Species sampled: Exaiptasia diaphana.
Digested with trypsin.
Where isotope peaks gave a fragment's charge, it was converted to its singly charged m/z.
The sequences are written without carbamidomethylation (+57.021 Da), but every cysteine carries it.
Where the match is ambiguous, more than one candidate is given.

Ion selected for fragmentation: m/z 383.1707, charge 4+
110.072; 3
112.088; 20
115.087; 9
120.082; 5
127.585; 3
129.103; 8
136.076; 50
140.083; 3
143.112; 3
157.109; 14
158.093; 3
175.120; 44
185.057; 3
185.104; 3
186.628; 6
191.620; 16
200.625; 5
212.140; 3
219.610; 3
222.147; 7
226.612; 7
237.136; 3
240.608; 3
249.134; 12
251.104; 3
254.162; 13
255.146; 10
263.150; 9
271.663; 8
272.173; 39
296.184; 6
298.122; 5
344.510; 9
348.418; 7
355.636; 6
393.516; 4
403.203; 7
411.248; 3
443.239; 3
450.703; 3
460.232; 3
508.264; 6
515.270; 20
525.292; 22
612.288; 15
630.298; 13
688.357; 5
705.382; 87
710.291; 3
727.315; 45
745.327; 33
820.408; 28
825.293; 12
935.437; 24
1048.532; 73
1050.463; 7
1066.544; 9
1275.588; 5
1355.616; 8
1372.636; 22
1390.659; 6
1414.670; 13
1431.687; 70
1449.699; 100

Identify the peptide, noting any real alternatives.
RRS[Phospho]DDDYNRPR
How sure: 0.99

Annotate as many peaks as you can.
- y1, 175.120
- y2, 272.173
- y4 2+, 271.663
- y5, 705.382
- y6, 820.408
- y7, 935.437
- y8, 1050.463
- b2 2+, 157.109
- b3 2+, 240.608
- b4 2+, 298.122
- b5 2+, 355.636
- b6, 825.293
- y1-NH3, 158.093
- y2-H2O, 254.162
- y2-NH3, 255.146
- y3-NH3, 411.248
- y4-NH3, 525.292
- y4-NH3 2+, 263.150
- y5-NH3, 688.357
- y10-H3PO4, 1275.588
- b2-NH3, 296.184
- b3-H3PO4 2+, 191.620
- b4-H3PO4 2+, 249.134
- b5-H3PO4, 612.288
- b6-H3PO4, 727.315
- imm(R-NH3), 112.088
- imm(Y), 136.076

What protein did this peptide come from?
SAM domain-containing protein (A0A913Y2A6), residues 228 to 238.

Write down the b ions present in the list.
b2, b3, b4, b5 and b6.